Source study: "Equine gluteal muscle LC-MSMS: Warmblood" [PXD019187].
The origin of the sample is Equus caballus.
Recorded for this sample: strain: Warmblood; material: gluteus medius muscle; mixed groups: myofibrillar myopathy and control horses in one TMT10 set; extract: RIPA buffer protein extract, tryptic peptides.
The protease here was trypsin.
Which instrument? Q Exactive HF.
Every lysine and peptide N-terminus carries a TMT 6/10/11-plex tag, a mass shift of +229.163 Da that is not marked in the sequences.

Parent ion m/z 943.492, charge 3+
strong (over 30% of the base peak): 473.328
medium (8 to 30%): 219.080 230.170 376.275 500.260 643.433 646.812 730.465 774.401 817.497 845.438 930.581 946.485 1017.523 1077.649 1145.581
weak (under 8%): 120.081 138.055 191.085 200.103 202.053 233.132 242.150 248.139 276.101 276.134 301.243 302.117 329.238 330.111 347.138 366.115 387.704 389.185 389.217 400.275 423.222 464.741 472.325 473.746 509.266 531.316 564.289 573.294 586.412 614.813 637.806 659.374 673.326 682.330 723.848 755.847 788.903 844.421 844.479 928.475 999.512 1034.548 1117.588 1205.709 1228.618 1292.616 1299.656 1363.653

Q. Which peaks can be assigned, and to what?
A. 376.275 is y1, 473.328 is y2, 586.412 is y3, 643.433 is y4, 730.465 is y5, 817.497 is y6, 930.581 is y7, 1077.649 is y8, 1205.709 is y9, 329.238 is b1, 400.275 is b2, 531.316 is b3, 659.374 is b4, 774.401 is b5, 845.438 is b6, 946.485 is b7, 1017.523 is b8, 1145.581 is b9, 1292.616 is b10, 1363.653 is b11, 928.475 is b7-H2O, 999.512 is b8-H2O, 1228.618 is b10-CH4SO, 1299.656 is b11-CH4SO, 301.243 is a1, 1117.588 is a9, 191.085 is int. M(ox)A-CO, 200.103 is int. AQ, 219.080 is int. M(ox)A, 242.150 is int. LQ, 248.139 is int. QF-CO, 276.101 is int. QM(ox), 276.134 is int. QF, 347.138 is int. AQM(ox), 366.115 is int. M(ox)AM(ox), 389.185 is int. M(ox)LQ, 389.217 is int. LQF, 120.081 is Imm-F, 230.170 is intact tag

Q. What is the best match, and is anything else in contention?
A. VAMQDATAQM(ox)AM(ox)LQFISSGLPK (confidence 0.99)

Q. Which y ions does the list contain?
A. y1, y2, y3, y4, y5, y6, y7, y8 and y9.

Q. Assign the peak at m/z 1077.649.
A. mz=1077.649; ion=y8; description=the last 8 residues (FISSGLPK), charge 1+

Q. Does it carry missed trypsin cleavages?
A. The peptide contains none.

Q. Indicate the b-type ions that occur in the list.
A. b1, b2, b3, b4, b5, b6, b7, b8, b9, b10 and b11.